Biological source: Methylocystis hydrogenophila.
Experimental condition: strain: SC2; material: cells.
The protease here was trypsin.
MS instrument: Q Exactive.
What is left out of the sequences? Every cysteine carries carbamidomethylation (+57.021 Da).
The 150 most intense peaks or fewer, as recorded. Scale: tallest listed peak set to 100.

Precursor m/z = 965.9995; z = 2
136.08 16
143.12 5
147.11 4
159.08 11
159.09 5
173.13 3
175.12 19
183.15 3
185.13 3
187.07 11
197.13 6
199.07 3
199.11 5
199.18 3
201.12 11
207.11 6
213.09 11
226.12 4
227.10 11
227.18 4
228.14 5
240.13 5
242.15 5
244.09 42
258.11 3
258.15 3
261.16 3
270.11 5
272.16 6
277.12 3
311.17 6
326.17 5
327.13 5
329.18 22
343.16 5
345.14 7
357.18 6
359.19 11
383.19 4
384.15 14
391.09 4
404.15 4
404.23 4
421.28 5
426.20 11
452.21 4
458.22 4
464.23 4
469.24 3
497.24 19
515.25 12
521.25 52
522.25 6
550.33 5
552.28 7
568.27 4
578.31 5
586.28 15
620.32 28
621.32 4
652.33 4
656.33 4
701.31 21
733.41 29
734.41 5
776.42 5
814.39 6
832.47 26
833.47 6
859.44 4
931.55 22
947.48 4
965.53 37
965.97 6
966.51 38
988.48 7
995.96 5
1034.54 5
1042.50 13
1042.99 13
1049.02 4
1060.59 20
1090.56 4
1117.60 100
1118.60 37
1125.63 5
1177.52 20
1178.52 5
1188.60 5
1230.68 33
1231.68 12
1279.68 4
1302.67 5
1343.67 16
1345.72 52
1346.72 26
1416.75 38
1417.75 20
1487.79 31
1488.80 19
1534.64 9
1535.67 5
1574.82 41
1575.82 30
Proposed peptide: DAGLSAADIGEVVLVGGMTR
Confidence: 99%
Mods: none
Molecular formula: C81H139N23O29S
Monoisotopic mass: 1929.9830 Da
Matched intensity: 65%
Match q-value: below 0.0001
Protein match: Chaperone protein DnaK (dnaK, A0ABX6EHL0)
Observed mass: 1929.984 Da
Assignments:
| m/z | ion |
|---|---|
| 175.12 | y1 |
| 464.23 | y4 |
| 521.25 | y5 |
| 620.32 | y6 |
| 733.41 | y7 |
| 832.47 | y8 |
| 931.55 | y9 |
| 1060.59 | y10 |
| 1117.60 | y11 |
| 1230.68 | y12 |
| 1345.72 | y13 |
| 1416.75 | y14 |
| 1487.79 | y15 |
| 1574.82 | y16 |
| 187.07 | b2 |
| 244.09 | b3 |
| 357.18 | b4 |
| 515.25 | b6 |
| 586.28 | b7 |
| 701.31 | b8 |
| 814.39 | b9 |
| 426.20 | b5-H2O |
| 497.24 | b6-H2O |
| 568.27 | b7-H2O |
| 159.08 | a2 |
| 329.18 | a4 |
| 173.13 | int. LS-CO |
| 201.12 | int. LS |
| 240.13 | int. GLS-H2O |
| 242.15 | int. AGL |
| 258.11 | int. AAD |
| 258.15 | int. GLS |
| 272.16 | int. LSA |
| 345.14 | int. SAAD |
| 522.25 | y5 isotope |
| 621.32 | y6 isotope |
| 734.41 | y7 isotope |
| 833.47 | y8 isotope |
| 1231.68 | y12 isotope |
| 1346.72 | y13 isotope |
| 1417.75 | y14 isotope |
| 1488.80 | y15 isotope |
| 1575.82 | y16 isotope |